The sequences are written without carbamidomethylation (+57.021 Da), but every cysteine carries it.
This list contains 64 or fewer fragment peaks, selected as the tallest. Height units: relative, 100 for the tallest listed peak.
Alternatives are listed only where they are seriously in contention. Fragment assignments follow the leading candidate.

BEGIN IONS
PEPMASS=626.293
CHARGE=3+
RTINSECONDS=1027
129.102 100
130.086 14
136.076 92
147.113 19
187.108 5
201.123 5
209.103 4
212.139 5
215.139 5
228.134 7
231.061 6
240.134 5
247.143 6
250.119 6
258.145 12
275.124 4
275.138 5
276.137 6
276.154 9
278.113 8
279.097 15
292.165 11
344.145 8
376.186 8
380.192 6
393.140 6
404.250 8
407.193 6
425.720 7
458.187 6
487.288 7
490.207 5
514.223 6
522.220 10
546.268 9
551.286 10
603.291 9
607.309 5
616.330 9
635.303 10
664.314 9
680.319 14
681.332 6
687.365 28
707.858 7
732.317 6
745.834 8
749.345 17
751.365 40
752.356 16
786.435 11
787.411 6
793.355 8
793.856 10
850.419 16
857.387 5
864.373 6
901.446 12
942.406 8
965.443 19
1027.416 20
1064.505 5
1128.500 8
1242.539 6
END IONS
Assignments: 129.102 [y1-H2O], 130.086 [y1-NH3], 136.076 [Y immonium], 147.113 [y1], 228.134 [internal IN], 231.061 [internal DD], 250.119 [internal NY-CO], 258.145 [y2-H2O], 275.138 [b2-NH3], 276.137 [internal M[+15.9949]K], 276.154 [y2], 278.113 [internal NY], 279.097 [internal YD], 292.165 [b2], 344.145 [internal DDI], 376.186 [y6²⁺], 393.140 [internal NYD], 404.250 [y3], 407.193 [b3], 425.720 [y7²⁺], 458.187 [internal DDIN], 487.288 [y4-CH4SO], 514.223 [b8²⁺], 522.220 [b4], 551.286 [y4], 607.309 [a5], 616.330 [y5-CH4SO], 635.303 [b5], 687.365 [y6-CH4SO], 732.317 [b6-NH3], 749.345 [b6], 751.365 [y6], 786.435 [y7-CH4SO], 793.355 [y13²⁺], 793.856 [y13²⁺ 13C]
Putative peptide: YKDDINYDVAEM[+15.9949]KEK (confidence 99%)
PTMs: oxidation on M12 | Molecular formula: C81H125N19O30S | Bond coverage: 11 of 14 | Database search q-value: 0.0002 | Taxon: Acetivibrio thermocellus | Precursor neutral mass: 1875.857 Da

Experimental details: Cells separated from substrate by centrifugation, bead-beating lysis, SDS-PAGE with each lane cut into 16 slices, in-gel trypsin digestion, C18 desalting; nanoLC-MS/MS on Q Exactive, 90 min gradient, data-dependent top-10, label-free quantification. Sample details: organism: SEM1b microbial consortium (Ruminiclostridium thermocellum, Coprothermobacter proteolyticus, Methanothermobacter thermautotrophicus and others); material: cells from culture; medium: spruce cellulose medium; time: 23 h. The proteins underwent trypsin digestion. Spectra were recorded on Q Exactive using HCD fragmentation.